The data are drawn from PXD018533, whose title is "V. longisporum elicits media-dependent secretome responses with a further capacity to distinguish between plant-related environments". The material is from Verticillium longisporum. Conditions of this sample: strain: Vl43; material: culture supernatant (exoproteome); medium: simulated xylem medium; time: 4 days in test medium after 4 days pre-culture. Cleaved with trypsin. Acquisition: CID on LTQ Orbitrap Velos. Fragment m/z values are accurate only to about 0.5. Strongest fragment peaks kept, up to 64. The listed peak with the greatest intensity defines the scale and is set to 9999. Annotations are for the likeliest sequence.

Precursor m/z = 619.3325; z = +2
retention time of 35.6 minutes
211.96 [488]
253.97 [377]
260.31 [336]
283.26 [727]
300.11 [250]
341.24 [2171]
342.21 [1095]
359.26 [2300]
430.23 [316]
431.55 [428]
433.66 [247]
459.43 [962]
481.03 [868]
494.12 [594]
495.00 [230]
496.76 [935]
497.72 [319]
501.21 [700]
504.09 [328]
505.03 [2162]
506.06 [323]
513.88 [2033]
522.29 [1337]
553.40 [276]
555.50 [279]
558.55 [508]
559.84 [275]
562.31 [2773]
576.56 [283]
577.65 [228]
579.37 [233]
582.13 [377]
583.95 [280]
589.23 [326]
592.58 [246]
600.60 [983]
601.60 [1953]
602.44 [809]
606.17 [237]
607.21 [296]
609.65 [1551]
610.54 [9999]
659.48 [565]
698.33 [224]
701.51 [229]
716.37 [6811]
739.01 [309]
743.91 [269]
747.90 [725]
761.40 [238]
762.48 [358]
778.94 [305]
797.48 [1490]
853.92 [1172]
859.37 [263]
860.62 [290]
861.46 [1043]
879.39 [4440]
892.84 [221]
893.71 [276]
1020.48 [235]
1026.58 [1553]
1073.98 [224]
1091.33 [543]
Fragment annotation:
mz,ion
459.43,y4
659.48,y6 +TV
716.37,y7 +G
879.39,y8 +Y
1026.58,y9 +F
513.88,y9(2+)
359.26,b3 +NPF
522.29,b4 +Y
579.37,b5 +G
1020.48,b9
861.46,y8-H2O
341.24,b3-H2O
761.40,b7-H2O
762.48,b7-NH3
505.03,y9-H2O(2+) or b4-NH3
562.31,b5-NH3 or y10(2+)
610.54,precursor-H2O(2+)
Leading candidate: NPFYGTVQIAK
Estimated confidence: 0.99
Molecular formula: C58H88N14O16 | Cleavages seen: 6 of 10 | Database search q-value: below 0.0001 | Order taken from the database: N1-P2, T6-V7, Q8-I9, A10-K11